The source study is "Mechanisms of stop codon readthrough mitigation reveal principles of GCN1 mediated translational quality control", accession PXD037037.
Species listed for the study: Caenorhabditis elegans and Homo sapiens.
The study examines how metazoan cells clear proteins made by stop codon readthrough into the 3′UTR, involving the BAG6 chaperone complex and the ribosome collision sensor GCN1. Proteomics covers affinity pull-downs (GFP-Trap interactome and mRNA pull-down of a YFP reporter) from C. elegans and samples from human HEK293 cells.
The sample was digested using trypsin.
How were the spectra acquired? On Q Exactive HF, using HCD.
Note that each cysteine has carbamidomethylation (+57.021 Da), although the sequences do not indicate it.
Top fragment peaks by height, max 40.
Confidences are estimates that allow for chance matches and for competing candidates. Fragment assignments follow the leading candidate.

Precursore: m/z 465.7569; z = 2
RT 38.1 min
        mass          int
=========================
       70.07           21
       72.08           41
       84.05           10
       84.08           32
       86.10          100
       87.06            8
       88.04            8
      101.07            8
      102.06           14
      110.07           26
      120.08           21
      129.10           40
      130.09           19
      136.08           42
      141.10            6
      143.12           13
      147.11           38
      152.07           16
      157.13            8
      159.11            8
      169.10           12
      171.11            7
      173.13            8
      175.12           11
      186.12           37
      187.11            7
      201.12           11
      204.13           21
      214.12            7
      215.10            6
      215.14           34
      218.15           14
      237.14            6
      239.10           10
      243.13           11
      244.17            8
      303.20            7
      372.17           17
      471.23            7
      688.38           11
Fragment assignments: {"72.08": "immonium V", "84.05": "immonium E-18", "84.08": "immonium K-17", "86.10": "immonium L/I", "102.06": "immonium E", "110.07": "immonium H", "120.08": "immonium F", "129.10": "y1-18", "130.09": "y1-17", "143.12": "int VA-28", "147.11": "y1", "171.11": "int VA", "201.12": "y2-17", "215.14": "a2", "218.15": "y2", "237.14": "int HV", "243.13": "b2", "372.17": "int SFH", "471.23": "int SFHV", "688.38": "y6"}
Best candidate: LESFHVAK
Est. probability: 0.90
Not ruled out: none close
Modified residues: none | Monoisotopic mass: 929.4971 Da | Species: Caenorhabditis elegans | Residues the ladder does not order: L1-E2, S3-V6